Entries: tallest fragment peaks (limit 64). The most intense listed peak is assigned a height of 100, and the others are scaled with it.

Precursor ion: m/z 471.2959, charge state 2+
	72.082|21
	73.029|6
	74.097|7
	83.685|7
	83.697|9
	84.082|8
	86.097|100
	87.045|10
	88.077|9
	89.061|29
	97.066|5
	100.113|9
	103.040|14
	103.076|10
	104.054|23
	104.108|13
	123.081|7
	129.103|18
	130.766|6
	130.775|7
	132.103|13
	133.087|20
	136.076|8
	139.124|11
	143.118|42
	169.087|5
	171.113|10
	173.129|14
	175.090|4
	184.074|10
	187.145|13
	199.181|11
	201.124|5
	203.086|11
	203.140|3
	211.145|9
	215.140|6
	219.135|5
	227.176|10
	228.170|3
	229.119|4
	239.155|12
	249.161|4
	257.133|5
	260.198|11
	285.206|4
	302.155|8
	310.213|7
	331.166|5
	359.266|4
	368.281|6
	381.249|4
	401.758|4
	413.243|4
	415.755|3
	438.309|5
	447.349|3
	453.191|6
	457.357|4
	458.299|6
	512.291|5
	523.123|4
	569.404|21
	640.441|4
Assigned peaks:
72.082 immonium V
84.082 immonium K-NH3
86.097 immonium L/I
104.054 immonium M
132.103 y1
143.118 a2
171.113 b2
260.198 y2
285.206 y5²⁺
302.155 b3
310.213 PLV internal
359.266 y3
381.249 APLV internal
438.309 PLVK internal
569.404 y5
640.441 y6
Proposed sequence: GLMAPLVKL
Reliability: 99%
Modifications: none
Formula: C44H80N10O10S
Precursor mass error: -0.8 ppm
Backbone bonds with an ion: 6 of 8
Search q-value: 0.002
Protein: Calcium homeostasis endoplasmic reticulum protein (CHERP, Q8IWX8)
Species: Homo sapiens
Observed mass: 940.577 Da

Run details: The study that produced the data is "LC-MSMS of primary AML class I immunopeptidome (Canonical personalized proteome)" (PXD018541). Sample origin: Homo sapiens. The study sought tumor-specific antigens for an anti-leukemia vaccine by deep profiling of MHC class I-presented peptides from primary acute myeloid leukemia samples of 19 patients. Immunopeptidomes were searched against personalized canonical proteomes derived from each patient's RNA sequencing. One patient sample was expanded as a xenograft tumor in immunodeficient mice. Conditions of this sample: material: leukemic blasts; clinical group: acute myeloid leukemia; extract: MHC class I peptides. Undigested sample; no protease applied. The spectra were recorded on Q Exactive HF.